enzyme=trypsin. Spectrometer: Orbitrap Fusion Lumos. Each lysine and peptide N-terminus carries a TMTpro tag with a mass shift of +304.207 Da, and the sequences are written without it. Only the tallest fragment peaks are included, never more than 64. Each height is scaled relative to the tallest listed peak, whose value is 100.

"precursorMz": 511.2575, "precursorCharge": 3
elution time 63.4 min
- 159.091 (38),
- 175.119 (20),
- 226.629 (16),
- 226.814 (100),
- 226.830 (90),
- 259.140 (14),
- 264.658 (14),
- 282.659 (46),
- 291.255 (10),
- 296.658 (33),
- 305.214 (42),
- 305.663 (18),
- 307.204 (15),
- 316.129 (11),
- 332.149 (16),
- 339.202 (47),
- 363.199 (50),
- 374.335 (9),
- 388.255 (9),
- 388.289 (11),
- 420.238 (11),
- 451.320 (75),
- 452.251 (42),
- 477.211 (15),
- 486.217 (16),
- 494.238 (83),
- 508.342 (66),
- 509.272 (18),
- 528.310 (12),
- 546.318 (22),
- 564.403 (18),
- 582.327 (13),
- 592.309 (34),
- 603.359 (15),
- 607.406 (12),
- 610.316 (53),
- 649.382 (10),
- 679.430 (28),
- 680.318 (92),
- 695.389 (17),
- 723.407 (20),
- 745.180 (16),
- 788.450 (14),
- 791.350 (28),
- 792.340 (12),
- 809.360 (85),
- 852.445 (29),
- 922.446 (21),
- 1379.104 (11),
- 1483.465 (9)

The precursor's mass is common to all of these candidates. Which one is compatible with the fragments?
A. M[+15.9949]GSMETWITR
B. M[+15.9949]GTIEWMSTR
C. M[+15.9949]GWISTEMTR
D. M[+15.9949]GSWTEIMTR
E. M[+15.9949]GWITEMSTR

The peptide is M[+15.9949]GTIEWMSTR (B).

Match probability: 0.99
Peak annotations:
- 175.119: y1
- 363.199: y3
- 494.238: y4
- 680.318: y5
- 809.360: y6
- 922.446: y7
- 452.251: b1
- 509.272: b2
- 610.316: b3
- 723.407: b4
- 852.445: b5
- 259.140: y2-NH3
- 477.211: y4-NH3
- 332.149: y5-NH3 2+
- 791.350: y6-H2O
- 792.340: y6-NH3
- 546.318: b3-CH4SO
- 592.309: b3-H2O
- 788.450: b5-CH4SO
- 582.327: a3
- 316.129: int. EW
- 159.091: imm(W)
- 305.214: intact tag